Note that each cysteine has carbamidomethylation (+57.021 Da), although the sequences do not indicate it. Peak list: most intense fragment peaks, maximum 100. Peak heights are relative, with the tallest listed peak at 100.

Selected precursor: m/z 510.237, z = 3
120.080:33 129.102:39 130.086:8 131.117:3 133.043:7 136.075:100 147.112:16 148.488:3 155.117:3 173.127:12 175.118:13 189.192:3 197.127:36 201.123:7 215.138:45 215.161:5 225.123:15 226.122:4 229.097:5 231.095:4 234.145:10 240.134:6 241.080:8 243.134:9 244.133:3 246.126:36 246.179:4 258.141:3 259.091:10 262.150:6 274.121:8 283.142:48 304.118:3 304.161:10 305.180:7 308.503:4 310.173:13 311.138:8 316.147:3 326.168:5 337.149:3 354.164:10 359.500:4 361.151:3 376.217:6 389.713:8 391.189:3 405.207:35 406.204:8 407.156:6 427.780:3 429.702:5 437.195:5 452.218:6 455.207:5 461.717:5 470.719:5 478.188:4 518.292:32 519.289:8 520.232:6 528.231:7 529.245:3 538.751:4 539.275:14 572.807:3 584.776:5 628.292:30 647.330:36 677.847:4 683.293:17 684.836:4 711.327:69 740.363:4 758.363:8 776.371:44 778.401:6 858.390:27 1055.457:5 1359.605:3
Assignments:
mz,ion
175.118,y1
262.150,y2
391.189,y3
520.232,y4
683.293,y5
406.204,y6++
470.719,y7++
1055.457,y8
528.231,y8++
584.776,y9++
628.292,y10++
684.836,y11++
274.121,b2
361.151,b3
461.717,y7-H2O++
133.043,a1
246.126,a2
316.147,internal-SLD
136.075,imm(Y)
Candidate: CLSLDEKYEESR
Est. probability: 0.99
Backbone bonds with an ion: 11 of 11
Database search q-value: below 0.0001
Residues whose order the peaks leave open: none

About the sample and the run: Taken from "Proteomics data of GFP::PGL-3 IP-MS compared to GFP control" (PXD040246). The sample analysed here came from Caenorhabditis elegans. Recorded for this sample: material: embryos; treatment: heat stress (26 °C); extract: GFP-Trap immunoprecipitation. Peptides were produced with trypsin as the protease. Spectra from Orbitrap Exploris 480, fragmentation method HCD.